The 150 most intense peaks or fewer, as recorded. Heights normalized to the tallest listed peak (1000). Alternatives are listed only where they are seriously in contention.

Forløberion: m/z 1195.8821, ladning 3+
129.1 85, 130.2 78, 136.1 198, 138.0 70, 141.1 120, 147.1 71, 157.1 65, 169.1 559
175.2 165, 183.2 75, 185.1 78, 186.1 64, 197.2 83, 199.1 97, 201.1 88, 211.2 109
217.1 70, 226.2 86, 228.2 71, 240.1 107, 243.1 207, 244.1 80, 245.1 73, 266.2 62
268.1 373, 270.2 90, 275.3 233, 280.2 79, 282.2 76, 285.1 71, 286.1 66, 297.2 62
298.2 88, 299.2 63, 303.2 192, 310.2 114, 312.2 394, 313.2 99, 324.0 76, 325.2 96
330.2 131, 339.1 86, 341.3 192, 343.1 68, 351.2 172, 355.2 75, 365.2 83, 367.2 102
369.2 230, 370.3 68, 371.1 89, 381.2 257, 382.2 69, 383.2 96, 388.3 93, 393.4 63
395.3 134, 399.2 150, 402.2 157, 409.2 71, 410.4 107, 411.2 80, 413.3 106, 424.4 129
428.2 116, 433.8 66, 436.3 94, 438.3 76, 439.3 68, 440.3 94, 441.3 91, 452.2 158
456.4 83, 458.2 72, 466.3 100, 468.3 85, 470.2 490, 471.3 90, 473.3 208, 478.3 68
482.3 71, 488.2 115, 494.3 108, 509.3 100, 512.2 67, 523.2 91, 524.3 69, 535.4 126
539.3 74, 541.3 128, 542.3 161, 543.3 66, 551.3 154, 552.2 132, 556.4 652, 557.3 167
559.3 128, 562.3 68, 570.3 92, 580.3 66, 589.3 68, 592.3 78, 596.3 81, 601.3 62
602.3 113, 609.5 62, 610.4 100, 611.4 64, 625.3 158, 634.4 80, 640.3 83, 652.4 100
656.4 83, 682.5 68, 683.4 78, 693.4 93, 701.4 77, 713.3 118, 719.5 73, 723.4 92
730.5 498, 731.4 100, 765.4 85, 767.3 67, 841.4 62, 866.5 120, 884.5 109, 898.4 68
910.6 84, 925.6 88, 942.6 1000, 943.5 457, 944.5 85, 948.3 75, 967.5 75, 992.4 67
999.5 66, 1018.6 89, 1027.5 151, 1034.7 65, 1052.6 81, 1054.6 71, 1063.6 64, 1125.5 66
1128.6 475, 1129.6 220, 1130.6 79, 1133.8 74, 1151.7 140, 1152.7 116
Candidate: no peptide assigned

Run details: The sample is from Mus musculus. Tandem mass spectra were obtained on Orbitrap Fusion Lumos. MS2 resolution: low (0.5 m/z tolerance).